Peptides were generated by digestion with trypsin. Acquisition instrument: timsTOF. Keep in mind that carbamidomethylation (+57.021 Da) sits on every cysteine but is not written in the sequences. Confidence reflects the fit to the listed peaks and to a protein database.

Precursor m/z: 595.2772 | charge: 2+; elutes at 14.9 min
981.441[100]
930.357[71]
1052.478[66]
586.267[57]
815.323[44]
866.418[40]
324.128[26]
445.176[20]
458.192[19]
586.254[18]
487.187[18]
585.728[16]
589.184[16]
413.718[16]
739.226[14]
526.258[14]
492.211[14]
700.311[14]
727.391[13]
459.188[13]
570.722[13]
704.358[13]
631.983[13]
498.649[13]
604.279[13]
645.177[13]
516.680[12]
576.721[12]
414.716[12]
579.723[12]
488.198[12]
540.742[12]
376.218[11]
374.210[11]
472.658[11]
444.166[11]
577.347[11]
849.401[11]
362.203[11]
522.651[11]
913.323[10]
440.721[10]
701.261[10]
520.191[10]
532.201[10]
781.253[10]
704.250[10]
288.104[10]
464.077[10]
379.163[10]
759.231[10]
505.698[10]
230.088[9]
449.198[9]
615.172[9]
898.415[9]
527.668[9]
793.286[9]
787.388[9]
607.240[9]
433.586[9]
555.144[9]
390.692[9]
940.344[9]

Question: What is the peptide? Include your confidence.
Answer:
1) HADYVNDDLK (prob. 0.99)

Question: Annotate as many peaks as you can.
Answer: 981.441 y8, 930.357 b8, 1052.478 y9, 586.267 b5, 815.323 b7, 866.418 y7, 324.128 b3, 487.187 b4, 700.311 b6, 604.279 y5, 444.166 int VNDD, 849.401 y7-NH3, 913.323 b8-NH3, 449.198 int ADYV